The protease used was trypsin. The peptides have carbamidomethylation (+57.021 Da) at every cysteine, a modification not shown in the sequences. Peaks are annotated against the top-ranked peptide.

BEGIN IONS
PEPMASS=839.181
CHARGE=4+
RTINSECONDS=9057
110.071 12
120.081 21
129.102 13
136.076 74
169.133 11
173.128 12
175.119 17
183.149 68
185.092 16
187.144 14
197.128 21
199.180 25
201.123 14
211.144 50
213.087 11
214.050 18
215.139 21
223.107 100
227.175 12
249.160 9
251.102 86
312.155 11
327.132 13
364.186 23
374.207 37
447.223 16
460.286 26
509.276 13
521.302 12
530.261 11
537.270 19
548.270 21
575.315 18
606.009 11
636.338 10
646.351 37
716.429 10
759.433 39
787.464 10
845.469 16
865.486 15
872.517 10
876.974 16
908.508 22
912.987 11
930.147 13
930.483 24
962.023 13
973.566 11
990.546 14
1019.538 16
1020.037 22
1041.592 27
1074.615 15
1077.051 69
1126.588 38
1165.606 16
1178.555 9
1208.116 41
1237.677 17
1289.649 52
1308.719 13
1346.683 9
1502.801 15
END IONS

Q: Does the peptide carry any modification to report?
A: Yes, the peptide bears deamidation on N11.

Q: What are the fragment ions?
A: [(175.119, "y1 +R"), (460.286, "y4 +TLA"), (575.315, "y5 +D"), (646.351, "y6 +A"), (759.433, "y7 +I"), (872.517, "y8 +I"), (973.566, "y9 +T"), (1074.615, "y10 +T"), (1237.677, "y11 +Y"), (1308.719, "y12 +A"), (1502.801, "y14 +GH"), (876.974, "y16^2 +HI"), (962.023, "y18^2 +VA"), (1019.538, "y19^2 +D"), (1077.051, "y20^2 +N(+0.98)"), (1126.588, "y21^2 +V"), (1208.116, "y22^2 +Y"), (1289.649, "y23^2 +Y"), (930.147, "y25^3 +PI"), (251.102, "b2 +SY"), (364.186, "b3 +I"), (447.223, "b4-H2O"), (548.270, "b5-H2O"), (223.107, "a2"), (183.149, "PI-CO internal"), (187.144, "IT-CO internal"), (197.128, "IT-H2O internal"), (199.180, "II-CO internal"), (211.144, "PI internal"), (215.139, "IT internal"), (227.175, "II internal"), (327.132, "YY internal"), (374.207, "PIY internal"), (537.270, "PIYY internal"), (636.338, "PIYYV internal"), (110.071, "imm(H)"), (136.076, "imm(Y)"), (930.483, "y25^3 isotope"), (1020.037, "y19^2 isotope")]

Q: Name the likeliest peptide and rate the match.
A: SYITTPIYYVN(+0.98)DVAHIGHAYTTIIADTLAR (98%)

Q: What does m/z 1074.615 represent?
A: The signal at m/z 1074.615 is annotated y10: the last 10 residues (TTIIADTLAR), charge 1+.

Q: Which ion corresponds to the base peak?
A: At m/z 223.107: a2, corresponding to the first 2 residues (SY), charge 1+, minus CO.

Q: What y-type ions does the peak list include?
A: y1, y4, y5, y6, y7, y8, y9, y10, y11, y12, y14, y16, y18, y19, y20, y21, y22, y23 and y25.